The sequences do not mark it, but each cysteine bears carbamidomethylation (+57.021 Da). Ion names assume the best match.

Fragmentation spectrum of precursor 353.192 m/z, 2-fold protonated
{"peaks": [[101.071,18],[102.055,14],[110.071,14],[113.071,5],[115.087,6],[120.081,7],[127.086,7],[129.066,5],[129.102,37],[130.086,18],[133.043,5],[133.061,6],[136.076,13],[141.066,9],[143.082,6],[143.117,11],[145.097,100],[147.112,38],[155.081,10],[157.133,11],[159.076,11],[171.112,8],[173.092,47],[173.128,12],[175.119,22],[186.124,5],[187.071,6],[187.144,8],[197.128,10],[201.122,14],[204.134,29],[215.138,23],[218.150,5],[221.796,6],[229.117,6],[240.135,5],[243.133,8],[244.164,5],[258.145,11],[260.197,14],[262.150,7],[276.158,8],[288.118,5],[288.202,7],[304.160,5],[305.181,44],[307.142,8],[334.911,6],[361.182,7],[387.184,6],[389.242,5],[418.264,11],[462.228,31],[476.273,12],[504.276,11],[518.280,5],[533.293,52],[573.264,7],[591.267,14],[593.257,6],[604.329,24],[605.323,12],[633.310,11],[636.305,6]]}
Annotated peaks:
- y(1) +K, 147.112
- y(2) +G, 204.134
- y(3) +T, 305.181
- y(4) +I, 418.264
- y(5) +D, 533.293
- y(6) +A, 604.329
- b(2) +TA, 173.092
- b(3) +D, 288.118
- y(1)-H2O, 129.102
- y(1)-NH3, 130.086
- y(2)-H2O, 186.124
- y(4)-NH3++, 201.122
- y(5)-H2O++, 258.145
- b(2)-H2O, 155.081
- a(2), 145.097
- internal TG-H2O, 141.066
- internal TG, 159.076
- internal AD, 187.071
- internal IT-CO, 187.144
- internal IT-H2O, 197.128
- internal IT, 215.138
- internal DI, 229.117
- internal DITG, 387.184
Candidate: TADITGK
Est. probability: 99%
Modified residues: none; Elemental formula: C29H52N8O12; Backbone bonds with an ion: 6 of 6; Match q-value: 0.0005; Measured neutral mass: 704.369 Da

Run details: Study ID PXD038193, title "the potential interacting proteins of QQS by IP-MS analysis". The material is from Arabidopsis thaliana. The sample: material: anthers; time: flower stage 12-15; genotype: QQS overexpression (35S:QQS-Flag); extract: anti-FLAG immunoprecipitation. The peptides result from digestion with trypsin. Instrument: LTQ; fragmentation: HCD.